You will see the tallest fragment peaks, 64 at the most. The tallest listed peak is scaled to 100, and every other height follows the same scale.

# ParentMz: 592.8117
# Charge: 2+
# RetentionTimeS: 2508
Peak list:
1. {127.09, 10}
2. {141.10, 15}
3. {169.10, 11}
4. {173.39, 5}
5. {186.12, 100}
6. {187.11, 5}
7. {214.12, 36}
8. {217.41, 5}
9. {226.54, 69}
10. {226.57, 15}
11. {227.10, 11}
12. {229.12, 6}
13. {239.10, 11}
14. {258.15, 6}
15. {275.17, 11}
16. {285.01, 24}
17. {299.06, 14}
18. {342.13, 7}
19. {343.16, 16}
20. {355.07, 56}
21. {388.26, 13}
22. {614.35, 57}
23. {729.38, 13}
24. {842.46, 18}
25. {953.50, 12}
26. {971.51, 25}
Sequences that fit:
* NVEIDPEIQK (fairly high)
* NVELDPEIQK (very low)
Mass alone cannot separate the I and L versions.
Modifications: none; Calculated mass: 1183.6085 Da
Fragment ions (top candidate): {"186.12": "a2", "614.35": "y5", "214.12": "b2", "971.51": "y8", "842.46": "y7", "343.16": "b3", "729.38": "y6", "388.26": "y3", "953.50": "y8-18", "227.10": "PE internal", "275.17": "y2", "342.13": "DPE internal", "258.15": "y2-17", "229.12": "VE internal"}

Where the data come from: Proteolytic enzyme: trypsin. MS/MS acquired on Orbitrap Exploris 480.